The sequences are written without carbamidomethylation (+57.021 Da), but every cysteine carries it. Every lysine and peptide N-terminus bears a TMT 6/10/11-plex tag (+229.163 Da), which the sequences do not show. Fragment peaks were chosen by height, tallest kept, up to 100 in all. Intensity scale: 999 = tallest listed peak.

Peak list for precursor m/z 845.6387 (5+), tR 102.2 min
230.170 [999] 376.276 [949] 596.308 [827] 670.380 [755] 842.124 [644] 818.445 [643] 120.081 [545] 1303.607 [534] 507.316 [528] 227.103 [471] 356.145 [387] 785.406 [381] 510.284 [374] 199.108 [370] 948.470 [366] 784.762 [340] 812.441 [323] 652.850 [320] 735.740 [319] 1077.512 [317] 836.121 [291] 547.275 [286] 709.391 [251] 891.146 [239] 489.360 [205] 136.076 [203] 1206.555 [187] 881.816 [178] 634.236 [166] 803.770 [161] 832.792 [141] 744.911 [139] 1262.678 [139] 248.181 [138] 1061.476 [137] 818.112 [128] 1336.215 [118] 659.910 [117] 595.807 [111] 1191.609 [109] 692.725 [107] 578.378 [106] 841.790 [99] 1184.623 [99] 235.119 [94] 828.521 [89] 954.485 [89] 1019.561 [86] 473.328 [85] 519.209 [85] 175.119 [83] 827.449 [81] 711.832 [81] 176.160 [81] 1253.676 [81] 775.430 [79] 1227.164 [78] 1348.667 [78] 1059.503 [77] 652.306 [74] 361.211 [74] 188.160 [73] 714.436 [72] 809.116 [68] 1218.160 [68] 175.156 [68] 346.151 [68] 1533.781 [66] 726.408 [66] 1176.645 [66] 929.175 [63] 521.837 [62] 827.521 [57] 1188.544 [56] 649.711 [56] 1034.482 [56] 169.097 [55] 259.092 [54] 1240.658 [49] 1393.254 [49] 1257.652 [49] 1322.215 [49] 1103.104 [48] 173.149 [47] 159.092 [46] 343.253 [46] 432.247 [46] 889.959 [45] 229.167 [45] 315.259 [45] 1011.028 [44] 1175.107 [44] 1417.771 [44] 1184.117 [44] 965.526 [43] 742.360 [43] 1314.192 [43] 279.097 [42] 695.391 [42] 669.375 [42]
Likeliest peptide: MADKDGDLIATKEEFTAFLHPEEYDYMK
Chance of being right: 0.99
Modified residues: only the fixed ones
Formula: C180[13C]16H299N37[15N]4O57S2
Monoisotopic mass: 4223.1618 Da
Explained intensity: 75%
Cleavages seen: 23 of 27
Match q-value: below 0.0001
Species: Mus musculus
Measured neutral mass: 4223.157 Da
Residues whose order the peaks leave open: K4-D5, G6-D7, T11-K12, L19-H20
Peak labels: immonium F = 120.081; immonium Y = 136.076; int(PE-CO) = 199.108; int(PE) = 227.103; cleaved tag = 230.170; int(HP) = 235.119; int(EE) = 259.092; int(YD) = 279.097; int(PEE) = 356.145; b1 = 361.211; y1 = 376.276; b2 = 432.247; y2 = 507.316; b5^2+ = 510.284; int(PEEY) = 519.209; b3 = 547.275; b7^2+ = 596.308; int(PEEYD) = 634.236; b12^3+ = 649.711; y8^2+ = 652.306; b8^2+ = 652.850; y3 = 670.380; b13^3+ = 692.725; b9^2+ = 709.391; y9-H2O^2+ = 711.832; b14^3+ = 735.740; b10^2+ = 744.911; b15^3+ = 784.762; y4 = 785.406; b16^3+ = 818.445; b17^3+ = 842.124; b18^3+ = 891.146; y5 = 948.470; b5 = 1019.561; y6-H2O = 1059.503; y6 = 1077.512; b14^2+ = 1103.104; b15^2+ = 1176.645; y7-H2O = 1188.544; b7 = 1191.609; y7 = 1206.555; b16-H2O^2+ = 1218.160; b16^2+ = 1227.164; b17-H2O^2+ = 1253.676; b17^2+ = 1262.678; y8 = 1303.607; b18^2+ = 1336.215; b9 = 1417.771

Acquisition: This one is from Mus musculus. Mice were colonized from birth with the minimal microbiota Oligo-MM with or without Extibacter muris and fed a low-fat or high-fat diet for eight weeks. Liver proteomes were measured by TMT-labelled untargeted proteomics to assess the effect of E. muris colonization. Sample details: material: liver. For digestion, trypsin was used. MS/MS acquired on Q Exactive HF.